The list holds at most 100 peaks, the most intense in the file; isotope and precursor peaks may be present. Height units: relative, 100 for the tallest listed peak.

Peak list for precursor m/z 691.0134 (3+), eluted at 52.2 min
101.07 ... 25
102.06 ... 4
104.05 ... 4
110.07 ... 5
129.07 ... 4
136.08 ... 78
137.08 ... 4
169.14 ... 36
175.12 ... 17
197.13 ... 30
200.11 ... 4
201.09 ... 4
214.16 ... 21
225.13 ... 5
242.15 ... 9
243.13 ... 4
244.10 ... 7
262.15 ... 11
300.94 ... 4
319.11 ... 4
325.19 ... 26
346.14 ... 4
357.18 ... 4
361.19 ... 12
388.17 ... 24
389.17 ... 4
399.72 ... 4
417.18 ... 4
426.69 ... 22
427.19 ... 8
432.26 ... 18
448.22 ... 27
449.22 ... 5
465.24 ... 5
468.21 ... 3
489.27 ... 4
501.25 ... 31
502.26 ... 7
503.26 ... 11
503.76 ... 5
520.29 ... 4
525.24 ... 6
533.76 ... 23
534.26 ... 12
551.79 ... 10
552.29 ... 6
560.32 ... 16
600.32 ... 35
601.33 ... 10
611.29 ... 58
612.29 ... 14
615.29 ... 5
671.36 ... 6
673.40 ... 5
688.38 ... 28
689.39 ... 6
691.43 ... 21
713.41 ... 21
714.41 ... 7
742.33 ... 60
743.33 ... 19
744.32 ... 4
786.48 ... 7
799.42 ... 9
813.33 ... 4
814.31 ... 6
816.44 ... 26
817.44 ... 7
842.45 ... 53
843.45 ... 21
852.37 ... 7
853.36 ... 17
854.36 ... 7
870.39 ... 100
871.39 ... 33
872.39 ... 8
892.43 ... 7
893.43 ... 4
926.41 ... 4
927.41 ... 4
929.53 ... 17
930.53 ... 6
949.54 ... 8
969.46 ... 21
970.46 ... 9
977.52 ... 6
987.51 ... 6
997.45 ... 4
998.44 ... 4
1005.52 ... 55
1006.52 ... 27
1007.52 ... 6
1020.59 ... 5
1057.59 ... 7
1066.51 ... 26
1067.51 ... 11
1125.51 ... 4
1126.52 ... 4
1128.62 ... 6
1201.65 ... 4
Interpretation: SYHIVIEYPVQMYSGER (99%)
Molecular formula: C94H139N23O28S
Precursor mass error: +14.6 ppm
Matched intensity: 76%
Precursor neutral mass: 2070.018 Da
Order taken from the database: S1-H3, G15-E16
Assignments: [(101.07, "imm(Q)"), (102.06, "imm(E)"), (104.05, "imm(M)"), (110.07, "imm(H)"), (136.08, "imm(Y)"), (137.08, "imm(Y) iso1"), (169.14, "internal PV-CO"), (175.12, "y1+"), (197.13, "internal PV"), (225.13, "internal IE-H2O"), (243.13, "internal IE"), (325.19, "internal PVQ"), (361.19, "y3+"), (388.17, "b3+"), (389.17, "b3+ iso1"), (426.69, "y7-H2O++"), (427.19, "y7-H2O++ iso1"), (448.22, "y4+"), (449.22, "y4+ iso1"), (501.25, "b4+"), (502.26, "b4+ iso1"), (503.26, "b8++"), (503.76, "b8++ iso1"), (525.24, "y9-NH3++"), (533.76, "y9++"), (534.26, "y9++ iso1"), (551.79, "b9++"), (552.29, "b9++ iso1"), (600.32, "b5+"), (601.33, "b5+ iso1"), (611.29, "y5+"), (612.29, "y5+ iso1"), (615.29, "y10++"), (713.41, "b6+"), (714.41, "b6+ iso1"), (742.33, "y6+"), (743.33, "y6+ iso1"), (842.45, "b7+"), (843.45, "b7+ iso1"), (852.37, "y7-H2O+"), (853.36, "y7-NH3+"), (854.36, "y7-NH3+ iso1"), (870.39, "y7+"), (871.39, "y7+ iso1"), (872.39, "y7+ iso2"), (969.46, "y8+"), (970.46, "y8+ iso1"), (977.52, "a8+"), (987.51, "b8-H2O+"), (1005.52, "b8+"), (1006.52, "b8+ iso1"), (1007.52, "b8+ iso2"), (1066.51, "y9+"), (1067.51, "y9+ iso1")]

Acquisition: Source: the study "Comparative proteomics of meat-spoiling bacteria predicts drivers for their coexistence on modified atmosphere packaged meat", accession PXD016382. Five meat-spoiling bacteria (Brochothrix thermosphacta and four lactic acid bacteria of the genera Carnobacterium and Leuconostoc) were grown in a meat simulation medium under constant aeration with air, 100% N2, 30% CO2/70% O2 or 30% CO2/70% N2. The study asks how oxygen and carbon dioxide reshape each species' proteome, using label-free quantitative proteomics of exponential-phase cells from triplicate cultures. The sample: material: bacterial cells; medium: meat simulation medium; time: exponential growth phase. The protease here was trypsin. Instrument = Q Exactive HF-X; fragmentation = HCD.